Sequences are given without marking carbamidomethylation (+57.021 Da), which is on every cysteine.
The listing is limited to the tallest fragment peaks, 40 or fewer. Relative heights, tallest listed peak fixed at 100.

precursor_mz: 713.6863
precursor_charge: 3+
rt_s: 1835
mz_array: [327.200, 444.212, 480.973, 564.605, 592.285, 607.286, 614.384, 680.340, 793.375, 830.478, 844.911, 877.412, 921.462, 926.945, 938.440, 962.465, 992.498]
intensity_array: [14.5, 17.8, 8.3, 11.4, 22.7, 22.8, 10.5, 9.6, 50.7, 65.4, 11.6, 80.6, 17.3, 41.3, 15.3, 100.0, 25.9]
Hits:
  SKAVSETSDELAKWYGPDR (high, 90%)
Modifications: none | Calculated monoisotopic mass: 2138.0280 Da | Explained intensity: 68% | Bonds covered: 7 of 18 | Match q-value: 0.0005 | Measured neutral mass: 2138.037 Da
Identified fragments:
- b9-H2O^2, 444.21
- y5, 607.29
- y6, 793.38
- y15^2, 877.41
- y7, 921.46
- y16^2, 926.95
- y17^2, 962.47
- y8, 992.50

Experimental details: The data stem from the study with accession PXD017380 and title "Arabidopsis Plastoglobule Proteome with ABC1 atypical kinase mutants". Taxonomy: Arabidopsis thaliana. Sample details: strain: Col-0; time: 2.5 weeks growth; medium: soil, 16 hour photoperiod. The protease here was trypsin. Instrument: Q Exactive.